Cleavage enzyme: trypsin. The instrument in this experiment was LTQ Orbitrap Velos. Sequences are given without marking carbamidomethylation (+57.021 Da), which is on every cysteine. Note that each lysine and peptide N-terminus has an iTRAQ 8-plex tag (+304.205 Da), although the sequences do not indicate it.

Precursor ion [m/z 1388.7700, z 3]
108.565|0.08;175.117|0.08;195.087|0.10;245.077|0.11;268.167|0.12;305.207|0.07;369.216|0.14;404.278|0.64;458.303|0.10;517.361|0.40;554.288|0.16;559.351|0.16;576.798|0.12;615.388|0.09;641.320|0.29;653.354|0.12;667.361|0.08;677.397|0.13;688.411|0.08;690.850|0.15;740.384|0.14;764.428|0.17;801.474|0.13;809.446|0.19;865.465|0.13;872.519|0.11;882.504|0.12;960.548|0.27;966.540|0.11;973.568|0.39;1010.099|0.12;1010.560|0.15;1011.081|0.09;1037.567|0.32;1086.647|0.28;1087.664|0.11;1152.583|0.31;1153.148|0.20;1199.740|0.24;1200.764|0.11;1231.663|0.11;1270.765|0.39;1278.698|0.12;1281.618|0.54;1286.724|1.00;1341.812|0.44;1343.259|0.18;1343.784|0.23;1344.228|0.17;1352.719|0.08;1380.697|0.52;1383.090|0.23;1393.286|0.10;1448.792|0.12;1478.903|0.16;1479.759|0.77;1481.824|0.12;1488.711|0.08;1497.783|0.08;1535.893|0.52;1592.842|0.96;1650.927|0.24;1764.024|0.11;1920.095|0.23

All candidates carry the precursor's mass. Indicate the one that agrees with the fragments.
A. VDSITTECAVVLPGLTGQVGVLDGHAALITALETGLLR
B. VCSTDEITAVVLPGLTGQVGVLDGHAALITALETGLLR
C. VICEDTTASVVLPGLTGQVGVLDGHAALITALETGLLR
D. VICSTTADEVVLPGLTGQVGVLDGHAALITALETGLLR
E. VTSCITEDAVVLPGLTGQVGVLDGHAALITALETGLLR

It's D: VICSTTADEVVLPGLTGQVGVLDGHAALITALETGLLR.

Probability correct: 99%
Peak assignments: 175.117: y1, 195.087: int(GH), 245.077: int(DE), 268.167: int(LPG), 369.216: int(PGLT), 404.278: b1, 458.303: y4, 517.361: b2, 559.351: y5, 677.397: b3, 688.411: y6, 764.428: b4, 801.474: y7, 865.465: b5, 872.519: y8, 882.504: y17²⁺, 960.548: y19²⁺, 966.540: b6, 973.568: y9, 1010.099: y20²⁺, 1037.567: b7, 1086.647: y10, 1152.583: b8, 1153.148: y23²⁺, 1199.740: y11, 1270.765: y12, 1281.618: b9, 1286.724: y26²⁺, 1341.812: y13, 1343.259: y27²⁺, 1380.697: b10, 1383.090: precursor-NH3³⁺, 1479.759: b11, 1535.893: y15, 1592.842: b12, 1650.927: y16, 1764.024: y17, 1920.095: y19